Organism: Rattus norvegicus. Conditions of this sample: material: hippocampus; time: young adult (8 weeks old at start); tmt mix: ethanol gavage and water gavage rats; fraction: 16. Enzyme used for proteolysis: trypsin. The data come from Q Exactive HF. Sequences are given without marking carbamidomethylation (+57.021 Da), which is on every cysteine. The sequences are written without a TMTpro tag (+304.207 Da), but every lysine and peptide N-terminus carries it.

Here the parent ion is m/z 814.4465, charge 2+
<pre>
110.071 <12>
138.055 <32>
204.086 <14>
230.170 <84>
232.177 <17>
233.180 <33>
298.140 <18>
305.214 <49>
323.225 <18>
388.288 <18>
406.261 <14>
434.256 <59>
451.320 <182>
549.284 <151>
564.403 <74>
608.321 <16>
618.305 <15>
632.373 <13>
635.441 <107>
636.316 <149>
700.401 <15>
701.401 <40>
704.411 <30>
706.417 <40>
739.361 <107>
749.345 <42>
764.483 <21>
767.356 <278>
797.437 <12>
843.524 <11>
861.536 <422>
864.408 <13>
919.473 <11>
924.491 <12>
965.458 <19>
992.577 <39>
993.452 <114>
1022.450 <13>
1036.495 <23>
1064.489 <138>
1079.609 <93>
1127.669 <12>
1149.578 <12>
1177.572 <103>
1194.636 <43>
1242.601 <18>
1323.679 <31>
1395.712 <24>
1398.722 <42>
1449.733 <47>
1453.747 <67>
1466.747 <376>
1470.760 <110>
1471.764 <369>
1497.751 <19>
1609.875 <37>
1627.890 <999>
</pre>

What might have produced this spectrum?
  EDSMPEALK (prob. 99%)

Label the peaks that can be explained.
{"PEA internal": 298.140, "tag ion": 305.214, "a1": 406.261, "b1": 434.256, "y1": 451.320, "b2": 549.284, "y2": 564.403, "a3": 608.321, "b3-H2O": 618.305, "y3": 635.441, "b3": 636.316, "a4": 739.361, "b4-H2O": 749.345, "y4": 764.483, "b4": 767.356, "y5-H2O": 843.524, "y5": 861.536, "b5": 864.408, "a6": 965.458, "y6": 992.577, "b6": 993.452, "a7": 1036.495, "b7": 1064.489, "y7": 1079.609, "a8": 1149.578, "b8": 1177.572, "y8": 1194.636, "precursor": 1627.890}

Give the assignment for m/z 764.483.
At m/z 764.483: y4, corresponding to the last 4 residues (EALK), charge 1+.

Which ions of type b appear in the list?
b1, b2, b3, b4, b5, b6, b7 and b8.